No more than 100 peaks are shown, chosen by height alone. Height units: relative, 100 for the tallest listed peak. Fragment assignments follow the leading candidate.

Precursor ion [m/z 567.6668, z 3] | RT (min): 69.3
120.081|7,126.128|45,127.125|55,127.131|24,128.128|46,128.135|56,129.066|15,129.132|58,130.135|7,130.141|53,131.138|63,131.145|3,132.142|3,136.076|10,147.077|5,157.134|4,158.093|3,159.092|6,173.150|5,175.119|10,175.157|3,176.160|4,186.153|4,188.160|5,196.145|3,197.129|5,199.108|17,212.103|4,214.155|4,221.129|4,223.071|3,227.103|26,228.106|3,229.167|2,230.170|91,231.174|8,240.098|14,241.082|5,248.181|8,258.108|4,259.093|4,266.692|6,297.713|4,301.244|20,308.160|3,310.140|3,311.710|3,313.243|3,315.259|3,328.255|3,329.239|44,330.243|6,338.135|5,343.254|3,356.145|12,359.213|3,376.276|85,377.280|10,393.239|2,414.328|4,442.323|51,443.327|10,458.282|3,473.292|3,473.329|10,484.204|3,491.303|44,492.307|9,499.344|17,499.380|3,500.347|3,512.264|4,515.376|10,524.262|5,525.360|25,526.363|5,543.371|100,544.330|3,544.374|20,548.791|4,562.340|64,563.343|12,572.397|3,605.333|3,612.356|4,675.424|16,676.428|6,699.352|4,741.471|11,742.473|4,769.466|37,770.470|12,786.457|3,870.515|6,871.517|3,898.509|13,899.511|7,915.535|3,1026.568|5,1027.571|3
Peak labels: 376.276 [y1] | 491.303 [y2] | 562.340 [y3] | 675.424 [y4] | 329.239 [b1] | 442.323 [b2] | 543.371 [b3] | 769.466 [b5] | 898.509 [b6] | 1026.568 [b7] | 473.292 [y2-H2O] | 544.330 [y3-H2O] | 786.457 [y5-NH3] | 393.239 [y5-H2O^2+] | 525.360 [b3-H2O] | 301.244 [a1] | 414.328 [a2] | 515.376 [a3] | 741.471 [a5] | 870.515 [a6] | 199.108 [internal TP] | 227.103 [internal PE] | 240.098 [internal EQ-H2O] | 241.082 [internal EE-H2O] | 258.108 [internal EQ] | 259.093 [internal EE] | 338.135 [internal PEE-H2O] | 356.145 [internal PEE] | 484.204 [internal PEEQ] | 230.170 [whole tag] | 126.128 [tag reporter] | 127.125 [tag reporter] | 127.131 [tag reporter] | 128.128 [tag reporter] | 128.135 [tag reporter] | 129.132 [tag reporter] | 130.135 [tag reporter] | 130.141 [tag reporter] | 131.138 [tag reporter] | 131.145 [tag reporter] | 132.142 [tag reporter isotope] | 228.106 [internal PE isotope] | 231.174 [whole tag isotope] | 330.243 [b1 isotope] | 377.280 [y1 isotope] | 443.327 [b2 isotope] | 492.307 [y2 isotope] | 526.363 [b3-H2O isotope] | 544.374 [b3 isotope] | 563.343 [y3 isotope] | 676.428 [y4 isotope] | 742.473 [a5 isotope] | 770.470 [b5 isotope] | 871.517 [a6 isotope] | 899.511 [b6 isotope] | 1027.571 [b7 isotope]
Rank 1: (+229.16)-VLTPEEQLADK(+229.16)
Match probability: 99%
Modified residues: a TMT 6/10/11-plex tag on the N-terminus and a TMT 6/10/11-plex tag on K11; Chemical formula: C70[13C]8H131N15[15N]2O24; Calculated mass: 1699.9762 Da; Explained intensity: 86%; Backbone bonds with an ion: 9 of 10; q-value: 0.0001; Precursor neutral mass: 1699.979 Da; Residues whose order the peaks leave open: P4-E5

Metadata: The sample comes from Mus musculus. Mice were colonized from birth with the minimal microbiota Oligo-MM with or without Extibacter muris and fed a low-fat or high-fat diet for eight weeks. Liver proteomes were measured by TMT-labelled untargeted proteomics to assess the effect of E. muris colonization. Experimental condition: material: liver. The proteins underwent trypsin digestion. The data come from Q Exactive HF.